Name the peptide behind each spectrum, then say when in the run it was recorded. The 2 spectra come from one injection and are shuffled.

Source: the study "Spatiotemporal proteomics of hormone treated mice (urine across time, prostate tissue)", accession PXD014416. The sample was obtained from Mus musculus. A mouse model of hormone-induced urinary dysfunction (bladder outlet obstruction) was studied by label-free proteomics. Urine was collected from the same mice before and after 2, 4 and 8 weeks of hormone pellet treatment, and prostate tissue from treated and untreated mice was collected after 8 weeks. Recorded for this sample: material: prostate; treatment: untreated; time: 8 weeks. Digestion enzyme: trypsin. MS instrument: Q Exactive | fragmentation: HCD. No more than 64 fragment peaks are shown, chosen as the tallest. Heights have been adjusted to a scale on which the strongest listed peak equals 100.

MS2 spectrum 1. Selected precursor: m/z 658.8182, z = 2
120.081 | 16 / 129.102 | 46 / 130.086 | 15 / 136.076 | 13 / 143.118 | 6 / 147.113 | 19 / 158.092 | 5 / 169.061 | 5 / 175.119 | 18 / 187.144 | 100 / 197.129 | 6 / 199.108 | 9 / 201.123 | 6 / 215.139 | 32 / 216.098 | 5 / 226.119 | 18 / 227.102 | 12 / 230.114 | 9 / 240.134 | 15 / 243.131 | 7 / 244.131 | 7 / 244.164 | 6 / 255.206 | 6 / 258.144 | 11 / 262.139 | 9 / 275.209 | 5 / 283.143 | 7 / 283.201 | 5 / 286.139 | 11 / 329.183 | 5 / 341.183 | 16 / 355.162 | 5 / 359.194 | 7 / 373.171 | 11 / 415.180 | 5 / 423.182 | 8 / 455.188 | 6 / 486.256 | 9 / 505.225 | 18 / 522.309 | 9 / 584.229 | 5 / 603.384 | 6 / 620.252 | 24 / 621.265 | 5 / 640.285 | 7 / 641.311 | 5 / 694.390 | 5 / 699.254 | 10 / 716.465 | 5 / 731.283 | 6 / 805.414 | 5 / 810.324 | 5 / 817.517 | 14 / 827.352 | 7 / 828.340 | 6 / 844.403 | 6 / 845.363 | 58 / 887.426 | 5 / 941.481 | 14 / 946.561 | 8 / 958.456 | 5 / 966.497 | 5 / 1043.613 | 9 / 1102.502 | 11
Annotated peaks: 129.102 -> y1-H2O; 130.086 -> y1-NH3; 147.113 -> y1; 187.144 -> a2; 197.129 -> b2-H2O; 201.123 -> LS internal; 215.139 -> b2; 226.119 -> PQ internal; 240.134 -> LSG-H2O internal; 244.131 -> y2-H2O; 258.144 -> LSG internal; 262.139 -> y2; 341.183 -> b4-H2O; 359.194 -> b4; 373.171 -> y3-H2O; 423.182 -> y7^2+; 455.188 -> PQN[+0.9840]N internal; 505.225 -> y4; 584.229 -> PQN[+0.9840]NE internal; 620.252 -> y5; 699.254 -> PQN[+0.9840]NED internal; 731.283 -> y6-NH3; 827.352 -> y7-H2O; 828.340 -> y7-NH3; 845.363 -> y7; 958.456 -> y8; 1102.502 -> y10
Rank 1: TLSGLPQN[+0.9840]NEDK - strong
RT: 29.1 min

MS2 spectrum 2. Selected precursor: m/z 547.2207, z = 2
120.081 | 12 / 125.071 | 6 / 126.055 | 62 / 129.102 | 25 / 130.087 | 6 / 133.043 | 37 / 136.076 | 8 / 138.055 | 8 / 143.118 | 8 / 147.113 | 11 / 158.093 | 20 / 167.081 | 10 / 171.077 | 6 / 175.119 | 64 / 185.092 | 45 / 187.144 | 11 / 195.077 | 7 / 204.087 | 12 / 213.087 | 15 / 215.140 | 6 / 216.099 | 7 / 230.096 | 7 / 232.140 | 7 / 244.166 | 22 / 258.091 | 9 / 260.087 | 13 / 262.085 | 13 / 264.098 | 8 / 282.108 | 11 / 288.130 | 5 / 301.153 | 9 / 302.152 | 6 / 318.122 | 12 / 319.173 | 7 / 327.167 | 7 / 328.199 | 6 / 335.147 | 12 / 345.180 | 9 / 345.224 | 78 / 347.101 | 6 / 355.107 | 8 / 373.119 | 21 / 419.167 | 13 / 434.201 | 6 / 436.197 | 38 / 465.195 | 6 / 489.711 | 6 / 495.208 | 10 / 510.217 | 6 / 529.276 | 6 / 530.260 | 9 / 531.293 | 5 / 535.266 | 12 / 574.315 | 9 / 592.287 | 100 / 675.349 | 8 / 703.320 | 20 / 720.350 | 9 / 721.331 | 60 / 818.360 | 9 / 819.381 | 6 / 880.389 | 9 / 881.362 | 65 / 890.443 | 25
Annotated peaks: 133.043 -> imm. C(cam); 158.093 -> y1-NH3; 175.119 -> y1; 185.092 -> a2; 195.077 -> b2-H2O; 213.087 -> b2; 230.096 -> PC[+57.0215]-CO internal; 258.091 -> PC[+57.0215] internal; 262.085 -> TC[+57.0215] internal; 318.122 -> y2-NH3; 335.147 -> y2; 347.101 -> C[+57.0215]Q[+0.9840]G internal; 355.107 -> b3-H2O; 373.119 -> b3; 419.167 -> y3-NH3; 436.197 -> y3; 489.711 -> y8^2+; 535.266 -> y4; 592.287 -> y5; 703.320 -> y6-H2O; 721.331 -> y6; 881.362 -> y7
Rank 1: DPC[+57.0215]Q[+0.9840]GVTC[+57.0215]R - very strong
RT: 16.6 min